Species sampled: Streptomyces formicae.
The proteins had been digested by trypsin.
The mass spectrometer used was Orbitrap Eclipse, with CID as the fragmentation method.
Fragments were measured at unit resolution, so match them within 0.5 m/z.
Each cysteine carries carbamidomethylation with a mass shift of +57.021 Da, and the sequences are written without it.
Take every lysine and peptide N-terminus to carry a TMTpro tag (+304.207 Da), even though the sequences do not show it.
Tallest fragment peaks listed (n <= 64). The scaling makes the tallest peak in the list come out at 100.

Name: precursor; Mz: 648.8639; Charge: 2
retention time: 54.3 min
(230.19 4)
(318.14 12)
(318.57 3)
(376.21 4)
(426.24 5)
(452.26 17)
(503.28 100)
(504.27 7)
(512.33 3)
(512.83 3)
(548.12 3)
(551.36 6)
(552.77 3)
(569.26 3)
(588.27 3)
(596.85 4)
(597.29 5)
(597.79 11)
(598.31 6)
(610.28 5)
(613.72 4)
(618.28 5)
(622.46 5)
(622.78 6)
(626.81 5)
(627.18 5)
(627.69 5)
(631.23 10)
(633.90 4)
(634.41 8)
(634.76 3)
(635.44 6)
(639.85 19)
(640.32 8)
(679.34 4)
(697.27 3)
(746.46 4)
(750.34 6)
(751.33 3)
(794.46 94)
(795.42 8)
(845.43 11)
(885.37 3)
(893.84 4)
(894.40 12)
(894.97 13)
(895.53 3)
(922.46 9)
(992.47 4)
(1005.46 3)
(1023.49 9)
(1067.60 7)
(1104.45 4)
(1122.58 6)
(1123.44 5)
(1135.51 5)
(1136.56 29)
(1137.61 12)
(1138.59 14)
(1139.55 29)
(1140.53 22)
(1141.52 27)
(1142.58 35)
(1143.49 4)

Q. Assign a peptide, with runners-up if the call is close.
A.
- FVQDGATVR (firm)

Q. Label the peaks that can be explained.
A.
- y5, 503.28
- y6 +D, 618.28
- y7 +Q, 746.46
- y8 +V, 845.43
- b1 +F, 452.26
- b2 +V, 551.36
- b3 +Q, 679.34
- b4 +D, 794.46
- b6 +GA, 922.46
- b7 +T, 1023.49
- b8 +V, 1122.58
- b7-H2O, 1005.46
- precursor-H2O^2+, 639.85
- y5 isotope, 504.27
- b4 isotope, 795.42
- b8 isotope, 1123.44

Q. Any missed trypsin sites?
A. None.

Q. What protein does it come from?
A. cAMP-binding proteins-catabolite gene activator and regulatory subunit of cAMP-dependent protein kinase (KY5_0683, A0A291Q1T7), residues 76 to 84.